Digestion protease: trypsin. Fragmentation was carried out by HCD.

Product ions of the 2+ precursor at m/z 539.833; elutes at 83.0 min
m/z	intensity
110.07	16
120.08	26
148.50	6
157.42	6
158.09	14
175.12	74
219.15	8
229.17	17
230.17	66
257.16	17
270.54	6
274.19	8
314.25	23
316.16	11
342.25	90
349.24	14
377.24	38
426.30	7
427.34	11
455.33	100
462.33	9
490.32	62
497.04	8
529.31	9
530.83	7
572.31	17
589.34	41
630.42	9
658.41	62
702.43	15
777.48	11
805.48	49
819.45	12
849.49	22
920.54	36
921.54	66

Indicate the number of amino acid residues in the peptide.
It has 7 residues.

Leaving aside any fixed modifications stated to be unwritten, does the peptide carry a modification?
Yes; a TMT 6/10/11-plex tag on the N-terminus.

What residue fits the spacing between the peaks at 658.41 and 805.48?
Between the peaks lies a gap of 147.07, matching phenylalanine (F), for which the residue mass is 147.07.

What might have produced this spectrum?
* [+229.1629]-FLPAFVR (secure, 98%)

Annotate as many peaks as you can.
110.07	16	?
120.08	26	imm. F
148.50	6	?
157.42	6	?
158.09	14	y1-17
175.12	74	y1
219.15	8	?
229.17	17	?
230.17	66	whole tag
257.16	17	y2-17
270.54	6	?
274.19	8	y2
314.25	23	?
316.16	11	int PAF
342.25	90	?
349.24	14	a1
377.24	38	b1
426.30	7	?
427.34	11	?
455.33	100	?
462.33	9	a2
490.32	62	b2
497.04	8	?
529.31	9	?
530.83	7	prec-18^2
572.31	17	y5-17
589.34	41	y5
630.42	9	a4
658.41	62	b4
702.43	15	y6
777.48	11	a5
805.48	49	b5
819.45	12	?
849.49	22	?
920.54	36	?
921.54	66	?

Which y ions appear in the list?
y1, y2, y5 and y6.

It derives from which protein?
Glucose-fructose oxidoreductase domain-containing protein 1 (GFOD1, Q9NXC2, Homo sapiens), residues 124 to 130 (not unique: other genes encoding it, 3).